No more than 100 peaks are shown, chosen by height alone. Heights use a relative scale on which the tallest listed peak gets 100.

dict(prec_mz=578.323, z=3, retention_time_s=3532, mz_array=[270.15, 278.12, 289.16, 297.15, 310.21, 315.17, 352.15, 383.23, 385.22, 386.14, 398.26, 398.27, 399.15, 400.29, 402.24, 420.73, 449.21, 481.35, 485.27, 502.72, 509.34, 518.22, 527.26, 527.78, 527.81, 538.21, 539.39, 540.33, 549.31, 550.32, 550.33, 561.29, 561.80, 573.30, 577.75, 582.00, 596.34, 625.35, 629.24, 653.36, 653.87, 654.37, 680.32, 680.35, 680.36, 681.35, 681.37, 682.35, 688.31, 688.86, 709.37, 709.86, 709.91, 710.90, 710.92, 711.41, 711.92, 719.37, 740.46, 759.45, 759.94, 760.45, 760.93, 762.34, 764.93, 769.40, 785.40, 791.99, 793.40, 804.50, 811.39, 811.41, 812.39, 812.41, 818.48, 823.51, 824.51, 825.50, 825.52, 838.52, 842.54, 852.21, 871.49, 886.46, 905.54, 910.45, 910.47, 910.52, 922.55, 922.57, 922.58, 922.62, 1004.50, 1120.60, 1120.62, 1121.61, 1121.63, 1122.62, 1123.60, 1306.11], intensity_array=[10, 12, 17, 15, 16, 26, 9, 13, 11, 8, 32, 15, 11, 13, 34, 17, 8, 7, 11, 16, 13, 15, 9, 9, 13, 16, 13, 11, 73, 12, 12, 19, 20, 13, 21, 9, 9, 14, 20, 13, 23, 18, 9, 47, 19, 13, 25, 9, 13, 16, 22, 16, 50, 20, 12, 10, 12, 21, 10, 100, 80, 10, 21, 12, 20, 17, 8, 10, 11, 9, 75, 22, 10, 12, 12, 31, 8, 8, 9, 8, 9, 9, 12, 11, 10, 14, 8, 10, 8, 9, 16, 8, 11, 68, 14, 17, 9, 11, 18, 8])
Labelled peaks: 759.45 [y13++], 811.39 [y6], 549.31 [y4], 1120.60 [y9], 709.91 [y12++], 680.35 [y5], 402.24 [y3], 823.51 [b8], 315.17 [b3], 719.37 [PIVMMF internal], 289.16 [y2], 1121.61 [y9 13C], 922.58 [b9], 653.36 [y11++], 681.35 [y5 13C], 550.32 [y4 13C], 485.27 [b5], 385.22 [y3-NH3], 1122.62 [y9 13C2], 905.54 [b9-NH3], 812.39 [y6 13C], 596.34 [b6-NH3], 682.35 [y5 13C2], 910.47 [y7], 824.51 [b8 13C]
Sequences that fit:
* TNVIGKPIVMMFLNR (prob. 0.99)
Modified residues: none
Formula: C78H133N21O19S2
Matched intensity: 40%
Cleavages seen: 11 of 14
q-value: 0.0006
Protein: Bifunctional protein FolD (folD, A0ABY6HMG5)
Residues: 170-184
Organism: Candidatus Lokiarchaeum
Observed mass: 1731.947 Da
Stretches of unproven order: T1-N2, P7-I8, N14-R15

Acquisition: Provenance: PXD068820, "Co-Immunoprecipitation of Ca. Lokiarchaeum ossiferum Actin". The sample comes from Candidatus Lokiarchaeum ossiferum. Recorded for this sample: material: formaldehyde-crosslinked cell lysate; treatment: anti-Lokiactin antibody pull-down; extract: immunoprecipitation, on-bead digest. The enzyme used for digestion was trypsin. Instrument | timsTOF HT.